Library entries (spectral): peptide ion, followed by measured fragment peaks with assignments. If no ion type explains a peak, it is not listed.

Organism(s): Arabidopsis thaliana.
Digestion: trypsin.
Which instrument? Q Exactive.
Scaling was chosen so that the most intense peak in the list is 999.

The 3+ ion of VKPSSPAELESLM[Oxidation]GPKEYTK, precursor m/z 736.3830
411.226 71 y3+
540.274 50 y4+
569.262 66 int PSSPAE
585.293 20 y10++
627.305 33 int PAELES
660.664 214 y18+++
706.364 42 y12++
765.422 40 y6+
770.881 41 y13++
822.432 187 y7+
854.930 363 y15++
866.446 65 y16-CH4SO++
889.427 20 y16-H2O++
898.448 203 y16++
905.471 59 y8-CH4SO+
909.962 40 y17-CH4SO++
941.963 118 y17++
958.487 428 y18-CH4SO++
969.479 96 y8+
981.483 82 y18-H2O++
990.489 999 y18++
1082.550 60 y9+
1105.593 35 y10-CH4SO+
1169.601 71 y10+
1234.636 60 y11-CH4SO+
1298.638 171 y11+
1411.711 112 y12+
Probability correct: 99%

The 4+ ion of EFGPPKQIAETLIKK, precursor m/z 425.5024
388.292 369 y3+
423.602 506 y11+++
455.953 422 y12+++
458.298 171 y8++
474.961 231 y13+++
513.815 190 y9-NH3++
602.414 800 y5+
626.392 310 y11-NH3++
634.900 999 y11++
731.472 763 y6+
766.393 280 b7-H2O+
802.506 700 y7+
Probability correct: 99%

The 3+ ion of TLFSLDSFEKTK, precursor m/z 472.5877
484.259 199 y8++
505.302 136 y4+
527.772 473 y9++
592.306 155 y10-H2O++
601.309 388 y10++
652.369 175 y5+
739.406 441 y6+
854.428 999 y7+
967.512 536 y8+
1054.545 608 y9+
Probability correct: 99%

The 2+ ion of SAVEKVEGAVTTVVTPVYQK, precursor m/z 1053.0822
387.188 150 b4+
438.235 154 y3+
488.255 52 int PVYQ
515.292 96 b5+
586.355 53 a6+
596.344 97 b6-H2O+
614.353 359 b6+
634.360 649 y5+
735.409 383 y6+
743.398 192 b7+
800.426 51 b8+
834.471 160 y7+
859.979 128 y16++
871.449 110 b9+
924.522 38 y17++
933.542 88 y8+
970.525 153 b10+
974.050 44 y18++
1034.583 173 y9+
1044.073 92 precursor-H2O++
1071.578 68 b11+
1135.647 413 y10+
1172.623 76 b12+
1234.703 417 y11+
1271.683 61 b13+
1305.746 98 y12+
1362.775 801 y13+
1471.808 241 b15+
1491.810 999 y14+
1590.893 788 y15+
Probability correct: 99%

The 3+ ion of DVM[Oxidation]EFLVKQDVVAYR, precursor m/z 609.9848
424.158 162 int M[Oxidation]EF
489.769 504 y8++
508.293 611 y4+
595.851 204 y10++
607.361 330 y5+
722.391 702 y6+
733.909 455 y12++
775.427 515 y13-CH4SO++
807.427 707 y13++
850.443 913 y7+
978.539 999 y8+
1077.614 507 y9+
Probability correct: 99%